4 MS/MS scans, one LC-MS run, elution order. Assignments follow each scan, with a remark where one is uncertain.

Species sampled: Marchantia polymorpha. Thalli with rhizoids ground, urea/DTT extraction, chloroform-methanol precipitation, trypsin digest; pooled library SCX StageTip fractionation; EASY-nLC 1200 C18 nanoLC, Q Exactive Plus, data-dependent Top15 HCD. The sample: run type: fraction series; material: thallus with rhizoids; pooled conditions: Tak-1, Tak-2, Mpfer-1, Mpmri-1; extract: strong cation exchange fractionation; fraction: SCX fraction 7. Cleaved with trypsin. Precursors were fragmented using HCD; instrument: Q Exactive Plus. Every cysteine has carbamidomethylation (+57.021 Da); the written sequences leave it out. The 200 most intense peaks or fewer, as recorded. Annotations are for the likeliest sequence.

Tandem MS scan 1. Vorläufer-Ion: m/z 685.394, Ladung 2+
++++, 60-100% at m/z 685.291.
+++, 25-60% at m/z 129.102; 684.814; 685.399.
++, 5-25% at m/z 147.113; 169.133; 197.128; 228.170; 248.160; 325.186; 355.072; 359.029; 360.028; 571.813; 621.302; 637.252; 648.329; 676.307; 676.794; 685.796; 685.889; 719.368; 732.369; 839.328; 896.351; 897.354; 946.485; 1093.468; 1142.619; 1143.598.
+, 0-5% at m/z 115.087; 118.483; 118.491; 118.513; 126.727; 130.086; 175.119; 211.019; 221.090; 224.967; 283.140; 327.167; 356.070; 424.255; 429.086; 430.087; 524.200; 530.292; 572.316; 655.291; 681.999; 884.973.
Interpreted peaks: 147.113 [y1 +K] | 648.329 [y6] | 719.368 [y7 +A] | 946.485 [y9 +QV] | 1142.619 [y11 +PV] | 571.813 [y11++] | 228.170 [b2 +KV] | 129.102 [y1-H2O] | 130.086 [y1-NH3] | 325.186 [int(PVQ)] | 424.255 [int(VPVQ)] | 572.316 [y11++ M+1]
Candidate peptides:
* KVPVQVAASSQQK (0.90)
Chemical formula: C59H104N18O19; Monoisotopic mass: 1368.7725 Da; Neutral mass: 1368.773 Da; Order not fixed by the main ion series: K1-V2, P3-V4, Q5-V6, A8-Q12

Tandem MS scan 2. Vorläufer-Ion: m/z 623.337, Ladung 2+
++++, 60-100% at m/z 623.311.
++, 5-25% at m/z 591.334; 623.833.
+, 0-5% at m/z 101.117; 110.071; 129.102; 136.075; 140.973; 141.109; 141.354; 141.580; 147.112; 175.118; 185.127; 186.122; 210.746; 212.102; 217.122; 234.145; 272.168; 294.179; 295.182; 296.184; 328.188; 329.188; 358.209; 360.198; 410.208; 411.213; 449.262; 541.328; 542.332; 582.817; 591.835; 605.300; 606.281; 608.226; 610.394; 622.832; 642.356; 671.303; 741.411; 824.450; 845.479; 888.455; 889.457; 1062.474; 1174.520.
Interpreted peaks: no assignments
Candidate peptides: not identified
Neutral mass: 1244.659 Da

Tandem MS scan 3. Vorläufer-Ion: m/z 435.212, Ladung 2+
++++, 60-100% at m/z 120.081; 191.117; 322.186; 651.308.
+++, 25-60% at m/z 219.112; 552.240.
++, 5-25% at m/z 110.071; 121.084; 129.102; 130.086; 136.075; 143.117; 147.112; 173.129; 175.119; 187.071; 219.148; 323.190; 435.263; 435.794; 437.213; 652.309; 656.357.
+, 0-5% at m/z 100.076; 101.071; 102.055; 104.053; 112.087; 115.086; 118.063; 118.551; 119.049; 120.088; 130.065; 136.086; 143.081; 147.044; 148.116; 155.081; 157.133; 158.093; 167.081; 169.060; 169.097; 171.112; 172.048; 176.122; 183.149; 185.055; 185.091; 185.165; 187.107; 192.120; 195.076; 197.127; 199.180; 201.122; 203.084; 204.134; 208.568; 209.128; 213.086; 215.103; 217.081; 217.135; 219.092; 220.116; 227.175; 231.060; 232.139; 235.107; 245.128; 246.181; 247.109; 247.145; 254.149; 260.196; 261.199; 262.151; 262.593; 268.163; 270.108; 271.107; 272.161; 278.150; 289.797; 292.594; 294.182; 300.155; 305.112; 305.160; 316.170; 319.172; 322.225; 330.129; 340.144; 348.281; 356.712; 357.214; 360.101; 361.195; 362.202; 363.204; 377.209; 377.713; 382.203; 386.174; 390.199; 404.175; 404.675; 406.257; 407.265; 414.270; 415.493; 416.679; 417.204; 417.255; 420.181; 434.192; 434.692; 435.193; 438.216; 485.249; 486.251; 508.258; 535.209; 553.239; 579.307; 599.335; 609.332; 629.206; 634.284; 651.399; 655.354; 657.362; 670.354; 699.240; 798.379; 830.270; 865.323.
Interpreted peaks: no assignments
Candidate peptides: no reliable match
Neutral mass: 868.409 Da

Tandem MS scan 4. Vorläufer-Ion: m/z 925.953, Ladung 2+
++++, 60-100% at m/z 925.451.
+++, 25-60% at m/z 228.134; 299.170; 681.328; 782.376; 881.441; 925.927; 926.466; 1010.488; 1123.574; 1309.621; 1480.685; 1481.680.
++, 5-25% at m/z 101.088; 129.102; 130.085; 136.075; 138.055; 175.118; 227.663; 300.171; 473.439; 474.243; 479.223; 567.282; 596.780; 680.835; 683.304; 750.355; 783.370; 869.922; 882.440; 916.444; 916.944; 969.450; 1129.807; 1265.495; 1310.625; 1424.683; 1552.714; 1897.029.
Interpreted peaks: no assignments
Candidate peptides: unassigned
Neutral mass: 1849.891 Da